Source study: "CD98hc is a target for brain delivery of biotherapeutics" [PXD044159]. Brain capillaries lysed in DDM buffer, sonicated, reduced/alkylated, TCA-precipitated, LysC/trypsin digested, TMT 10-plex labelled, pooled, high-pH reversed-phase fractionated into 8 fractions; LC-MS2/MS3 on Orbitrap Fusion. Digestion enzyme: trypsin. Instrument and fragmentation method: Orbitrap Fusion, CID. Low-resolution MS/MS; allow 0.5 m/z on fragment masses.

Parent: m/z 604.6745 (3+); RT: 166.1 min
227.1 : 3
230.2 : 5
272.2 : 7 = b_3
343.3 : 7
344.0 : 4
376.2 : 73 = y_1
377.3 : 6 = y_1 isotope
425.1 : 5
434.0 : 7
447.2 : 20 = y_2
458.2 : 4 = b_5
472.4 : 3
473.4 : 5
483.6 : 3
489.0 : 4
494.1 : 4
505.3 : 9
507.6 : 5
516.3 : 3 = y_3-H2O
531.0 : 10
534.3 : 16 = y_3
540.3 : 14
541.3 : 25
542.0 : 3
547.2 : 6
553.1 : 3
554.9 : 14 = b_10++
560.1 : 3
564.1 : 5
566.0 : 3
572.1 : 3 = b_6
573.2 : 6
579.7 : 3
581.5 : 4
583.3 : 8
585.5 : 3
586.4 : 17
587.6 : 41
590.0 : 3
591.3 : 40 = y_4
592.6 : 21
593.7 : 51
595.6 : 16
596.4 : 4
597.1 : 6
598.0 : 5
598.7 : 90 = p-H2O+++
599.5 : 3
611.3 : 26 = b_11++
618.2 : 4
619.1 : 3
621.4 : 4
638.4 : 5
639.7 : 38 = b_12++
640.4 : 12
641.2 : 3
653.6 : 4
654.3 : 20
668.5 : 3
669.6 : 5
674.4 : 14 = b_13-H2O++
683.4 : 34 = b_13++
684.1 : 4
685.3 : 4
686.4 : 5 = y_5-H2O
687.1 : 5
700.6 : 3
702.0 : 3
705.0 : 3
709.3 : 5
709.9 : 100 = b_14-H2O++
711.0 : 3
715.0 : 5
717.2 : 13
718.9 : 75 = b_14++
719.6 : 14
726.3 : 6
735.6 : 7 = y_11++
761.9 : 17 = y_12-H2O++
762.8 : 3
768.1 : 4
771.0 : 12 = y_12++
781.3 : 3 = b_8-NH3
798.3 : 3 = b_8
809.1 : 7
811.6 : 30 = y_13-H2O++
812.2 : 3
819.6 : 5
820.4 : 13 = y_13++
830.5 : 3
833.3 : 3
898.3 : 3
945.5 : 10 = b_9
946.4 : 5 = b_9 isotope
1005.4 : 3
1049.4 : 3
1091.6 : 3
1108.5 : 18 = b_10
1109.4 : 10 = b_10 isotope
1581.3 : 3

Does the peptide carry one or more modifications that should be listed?
Yes, this peptide carries a TMT 6/10/11-plex tag on K15.

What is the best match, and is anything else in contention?
- TAVADNLLFYLGSAK(+229.16), 99%